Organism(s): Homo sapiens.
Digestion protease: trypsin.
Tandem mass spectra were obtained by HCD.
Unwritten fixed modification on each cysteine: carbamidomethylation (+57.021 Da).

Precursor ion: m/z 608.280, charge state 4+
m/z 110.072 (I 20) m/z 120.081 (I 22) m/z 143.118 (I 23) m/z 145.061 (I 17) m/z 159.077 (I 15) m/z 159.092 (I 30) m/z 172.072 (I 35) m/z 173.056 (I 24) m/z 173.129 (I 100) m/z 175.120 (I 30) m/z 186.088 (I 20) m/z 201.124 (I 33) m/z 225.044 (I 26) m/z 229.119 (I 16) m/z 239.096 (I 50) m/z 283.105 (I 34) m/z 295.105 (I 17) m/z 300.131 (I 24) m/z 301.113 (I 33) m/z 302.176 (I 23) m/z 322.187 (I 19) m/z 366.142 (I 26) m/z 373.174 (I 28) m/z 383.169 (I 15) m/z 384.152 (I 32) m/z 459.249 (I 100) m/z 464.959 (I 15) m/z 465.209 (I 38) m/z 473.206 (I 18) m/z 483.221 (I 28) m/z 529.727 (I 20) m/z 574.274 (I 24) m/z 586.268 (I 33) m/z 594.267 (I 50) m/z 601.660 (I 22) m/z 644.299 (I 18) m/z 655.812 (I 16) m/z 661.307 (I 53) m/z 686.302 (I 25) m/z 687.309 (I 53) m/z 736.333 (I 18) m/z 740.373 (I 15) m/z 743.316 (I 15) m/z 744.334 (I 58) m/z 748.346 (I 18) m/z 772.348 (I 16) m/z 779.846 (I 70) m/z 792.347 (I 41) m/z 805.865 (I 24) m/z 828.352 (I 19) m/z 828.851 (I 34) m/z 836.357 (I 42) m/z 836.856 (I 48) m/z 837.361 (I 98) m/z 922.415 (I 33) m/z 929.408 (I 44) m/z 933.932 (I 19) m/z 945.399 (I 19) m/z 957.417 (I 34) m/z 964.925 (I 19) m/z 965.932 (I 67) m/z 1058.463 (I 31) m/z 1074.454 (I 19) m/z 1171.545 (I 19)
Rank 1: NGQTVSGLDANWLEHM(ox)SDHFR, probability 0.80; else NGQTVSGLDANW(ox)LEHMSDHFR, probability 0.20
The peaks do not settle the modification site.
From protein: Raftlin (RFTN1, Q14699) | Protein's organism: Homo sapiens
Identified fragments (top candidate): 110.072 [imm(H)], 120.081 [imm(F)], 145.061 [int(SG)], 159.092 [imm(W)], 172.072 [b2], 173.129 [int(TV-CO)], 175.120 [y1], 186.088 [int(GQ)], 201.124 [int(TV)], 229.119 [int(LD)], 283.105 [b3-NH3], 300.131 [b3], 301.113 [int(DAN)], 322.187 [y2], 373.174 [int(SGLD)], 383.169 [b4-H2O], 384.152 [b4-NH3], 459.249 [y3], 473.206 [y7^2], 483.221 [b5-NH3], 574.274 [y4], 594.267 [y9^2], 644.299 [b7], 661.307 [y5], 687.309 [y10^2], 744.334 [y11^2], 779.846 [y12^2], 828.352 [y13-H2O^2], 828.851 [y13-NH3^2], 837.361 [y13^2], 922.415 [y15^2], 933.932 [y16-CH4SO^2], 945.399 [y7], 957.417 [y16-NH3^2], 965.932 [y16^2], 1074.454 [y8]